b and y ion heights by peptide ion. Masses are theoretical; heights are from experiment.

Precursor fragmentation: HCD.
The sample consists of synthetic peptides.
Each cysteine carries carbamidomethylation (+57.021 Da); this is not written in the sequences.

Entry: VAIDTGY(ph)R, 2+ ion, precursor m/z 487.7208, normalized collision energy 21
171.1128 61 b2+
175.1190 2 y1+
284.1969 18 b3+
399.2238 13 b4+
402.6680 67 y6++
438.1866 9 y7++
475.1701 15 y3+
500.2715 6 b5+
576.2178 37 y4+
691.2447 97 y5+
804.3287 100 y6+
875.3658 27 y7+

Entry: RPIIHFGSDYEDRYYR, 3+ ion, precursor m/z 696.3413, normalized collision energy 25
175.1190 13 y1+
309.1977 3 b5++
329.1770 56 y4++
338.1823 2 y2+
382.7319 3 b6++
386.6905 24 y5++
411.2427 2 b7++
480.3293 3 b4+
501.2456 2 y3+
512.2722 4 b9++
532.7434 100 y7++
593.8038 3 b10++
617.3882 5 b5+
657.3467 2 y4+
658.3251 2 b11++
662.2836 2 y10++
793.8892 3 b13++
804.3473 2 y12++
860.8893 3 y13++
917.4314 2 y14++
956.9525 13 b15++
965.9578 40 y15++
1023.5370 31 b9+
1315.6429 5 b11+
1430.6699 11 b12+

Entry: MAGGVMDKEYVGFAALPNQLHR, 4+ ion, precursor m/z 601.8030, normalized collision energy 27
175.1190 4 y1+
203.0849 15 b2+
260.1064 2 b3+
312.1779 3 y2+
317.1278 3 b4+
382.7117 35 y6++
416.1962 4 b5+
425.2619 3 y3+
439.2538 11 y7++
474.7723 4 y8++
510.2909 9 y9++
553.3205 2 y4+
581.6494 2 y15+++
583.8251 6 y10++
612.3358 15 y11++
619.7808 3 b12++
661.8701 5 y12++
663.6719 4 y17+++
667.3634 5 y5+
693.3151 3 b13++
715.7018 2 y19+++
728.8336 4 b14++
734.7090 21 y20+++
758.3881 15 y21+++
764.4162 100 y6+
807.9230 3 y14++
871.9705 2 y15++
877.5002 8 y7+
919.4012 4 b9+
929.4839 2 y16++
948.5374 8 y8+
1019.5745 5 y9+
1082.4645 7 b10+
1181.5330 2 b11+
1223.6643 2 y11+
1238.5544 2 b12+

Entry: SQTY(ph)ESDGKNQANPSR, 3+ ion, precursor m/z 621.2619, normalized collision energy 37
175.1190 23 y1+
216.0979 60 b2+
262.1510 7 y2+
317.1456 9 b3+
359.2037 100 y3+
457.7438 7 y8++
473.2467 56 y4+
486.2545 41 y9++
543.7679 31 y10++
544.2838 75 y5+
560.1752 4 b4+
587.2840 37 y11++
651.8053 17 y12++
672.3423 58 y6+
773.3201 15 y13++
786.3853 87 y7+
823.8439 15 y14++
914.4802 12 y8+
971.5017 36 y9+
1086.5287 32 y10+
1173.5607 21 y11+
1302.6033 10 y12+

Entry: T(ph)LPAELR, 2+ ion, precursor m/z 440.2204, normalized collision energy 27
175.1190 2 y1+
288.2030 6 y2+
293.1714 95 y5++
295.1053 2 b2+
349.7134 4 y6++
417.2456 3 y3+
488.2827 9 y4+
585.3355 100 y5+
698.4196 11 y6+

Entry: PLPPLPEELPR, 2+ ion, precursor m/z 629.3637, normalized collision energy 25
211.1441 4 b2+
308.1969 2 b3+
524.2953 100 y9++
740.3937 2 y6+
950.5306 3 y8+
1047.5834 6 y9+

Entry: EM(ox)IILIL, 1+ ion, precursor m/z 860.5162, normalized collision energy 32
245.1860 7 y2+
277.0853 71 b2+
390.1693 100 b3+
503.2534 68 b4+
616.3375 30 b5+

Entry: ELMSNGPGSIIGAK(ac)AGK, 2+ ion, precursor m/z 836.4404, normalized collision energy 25
147.1128 15 y1+
204.1343 14 y2+
243.1339 38 b2+
275.1714 37 y3+
374.1744 14 b3+
445.2769 31 y4+
573.3355 100 y6+
632.2708 10 b6+
649.8568 31 y14++
686.4196 65 y7+
715.3770 48 y15++
799.5036 14 y8+
886.5356 10 y9+
1040.6099 88 y11+
1097.6313 82 y12+
1211.6743 42 y13+
1298.7063 44 y14+

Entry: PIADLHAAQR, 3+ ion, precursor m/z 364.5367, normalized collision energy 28
175.1190 11 y1+
211.1441 12 b2+
282.1812 4 b3+
291.6590 66 y5++
303.1775 5 y2+
324.1792 8 b6++
348.2010 36 y6++
359.6978 2 b7++
374.2146 30 y3+
397.2082 23 b4+
405.7145 17 y7++
441.2330 60 y8++
445.2518 100 y4+
497.7751 28 y9++
510.2922 7 b5+
582.3107 37 y5+
695.3947 7 y6+
810.4217 9 y7+
881.4588 4 y8+

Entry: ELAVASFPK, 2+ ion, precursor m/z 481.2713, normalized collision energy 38
147.1128 11 y1+
243.1339 11 b2+
244.1656 100 y2+
314.1711 3 b3+
391.2340 13 y3+
478.2660 9 y4+
549.3031 27 y5+
648.3715 8 y6+
719.4086 8 y7+